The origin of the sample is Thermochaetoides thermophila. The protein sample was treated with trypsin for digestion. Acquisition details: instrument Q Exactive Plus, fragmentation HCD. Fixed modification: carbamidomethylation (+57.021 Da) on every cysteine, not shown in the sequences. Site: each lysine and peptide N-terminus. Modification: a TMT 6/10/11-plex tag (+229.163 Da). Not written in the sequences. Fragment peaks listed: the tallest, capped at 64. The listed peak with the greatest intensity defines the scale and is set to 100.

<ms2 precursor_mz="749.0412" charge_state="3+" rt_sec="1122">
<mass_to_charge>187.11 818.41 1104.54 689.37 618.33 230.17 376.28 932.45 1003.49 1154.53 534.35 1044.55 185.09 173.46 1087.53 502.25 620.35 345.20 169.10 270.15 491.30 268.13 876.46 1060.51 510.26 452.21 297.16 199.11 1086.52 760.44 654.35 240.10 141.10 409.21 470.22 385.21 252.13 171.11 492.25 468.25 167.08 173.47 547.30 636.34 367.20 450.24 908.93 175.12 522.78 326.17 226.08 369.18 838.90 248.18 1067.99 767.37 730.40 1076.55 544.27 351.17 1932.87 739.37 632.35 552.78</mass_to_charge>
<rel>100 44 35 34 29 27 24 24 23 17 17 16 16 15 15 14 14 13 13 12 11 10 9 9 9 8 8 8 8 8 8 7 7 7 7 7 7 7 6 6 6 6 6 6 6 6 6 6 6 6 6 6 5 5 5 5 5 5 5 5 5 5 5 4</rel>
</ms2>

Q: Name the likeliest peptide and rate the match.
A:
1) ESTAAENATPSTTTPATPTPA - very strong

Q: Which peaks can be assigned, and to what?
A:
| m/z | ion |
|---|---|
| 167.08 | internal PS-H2O |
| 169.10 | y2-H2O |
| 171.11 | internal TP-CO |
| 185.09 | internal PS |
| 187.11 | y2 |
| 199.11 | internal TP |
| 230.17 | whole tag |
| 270.15 | y3-H2O |
| 367.20 | y4-H2O |
| 385.21 | y4 |
| 468.25 | y5-H2O |
| 547.30 | b3 |
| 618.33 | b4 |
| 636.34 | y7-H2O |
| 654.35 | y7 |
| 689.37 | b5 |
| 818.41 | b6 |
| 932.45 | b7 |
| 1003.49 | b8 |
| 1086.52 | b9-H2O |
| 1104.54 | b9 |

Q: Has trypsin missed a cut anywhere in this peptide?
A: No missed sites.